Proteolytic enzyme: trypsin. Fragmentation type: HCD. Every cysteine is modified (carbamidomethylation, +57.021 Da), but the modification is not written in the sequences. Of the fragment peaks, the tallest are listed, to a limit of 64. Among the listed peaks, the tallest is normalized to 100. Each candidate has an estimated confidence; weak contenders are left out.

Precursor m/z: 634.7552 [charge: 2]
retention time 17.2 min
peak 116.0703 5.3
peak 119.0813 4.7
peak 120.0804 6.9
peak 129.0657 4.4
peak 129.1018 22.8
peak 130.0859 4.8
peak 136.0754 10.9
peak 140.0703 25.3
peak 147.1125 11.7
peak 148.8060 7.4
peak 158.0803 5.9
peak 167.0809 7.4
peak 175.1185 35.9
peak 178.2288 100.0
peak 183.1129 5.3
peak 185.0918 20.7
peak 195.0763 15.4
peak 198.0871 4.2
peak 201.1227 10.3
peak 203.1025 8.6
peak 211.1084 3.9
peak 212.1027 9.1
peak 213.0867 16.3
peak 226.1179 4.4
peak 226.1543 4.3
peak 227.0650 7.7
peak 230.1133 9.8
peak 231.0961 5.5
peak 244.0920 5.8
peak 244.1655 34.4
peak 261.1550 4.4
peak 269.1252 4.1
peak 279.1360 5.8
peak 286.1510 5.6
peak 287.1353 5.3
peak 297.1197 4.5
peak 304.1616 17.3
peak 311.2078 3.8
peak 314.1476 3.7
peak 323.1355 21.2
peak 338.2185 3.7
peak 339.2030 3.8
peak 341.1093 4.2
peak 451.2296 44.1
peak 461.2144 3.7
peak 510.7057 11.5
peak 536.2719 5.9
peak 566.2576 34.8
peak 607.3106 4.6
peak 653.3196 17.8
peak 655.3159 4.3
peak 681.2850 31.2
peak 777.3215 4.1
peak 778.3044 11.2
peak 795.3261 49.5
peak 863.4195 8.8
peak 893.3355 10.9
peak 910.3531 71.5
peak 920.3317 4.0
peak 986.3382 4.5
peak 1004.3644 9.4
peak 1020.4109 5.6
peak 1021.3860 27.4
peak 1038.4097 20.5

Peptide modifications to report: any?
No reportable modification.

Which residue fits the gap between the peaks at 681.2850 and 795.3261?
That is a gap of 114.0411, so it matches asparagine (N) (residue mass 114.0429).

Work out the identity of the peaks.
y1: 175.1185
y2: 304.1616
y3: 451.2296
y4: 566.2576
y5: 681.2850
y6: 795.3261
y7: 910.3531
y8: 1038.4097
b2: 231.0961
y2-H2O: 286.1510
y2-NH3: 287.1353
y6-H2O: 777.3215
y6-NH3: 778.3044
y7-NH3: 893.3355
y8-H2O: 1020.4109
y8-NH3: 1021.3860
y8-H2O^2+: 510.7057
b2-H2O: 213.0867
a2: 203.1025
int TQ-H2O: 212.1027
int TQ: 230.1133
int QD: 244.0920
F immonium: 120.0804

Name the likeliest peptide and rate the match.
ETQDNDDFER
Certainty: 99%

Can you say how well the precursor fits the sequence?
The m/z calculates to 634.7549, so the error is +0.4 ppm.

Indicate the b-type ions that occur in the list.
b2.

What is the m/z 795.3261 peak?
Peak m/z 795.3261 -> y6: the last 6 residues (NDDFER), charge 1+.

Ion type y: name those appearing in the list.
y1, y2, y3, y4, y5, y6, y7 and y8.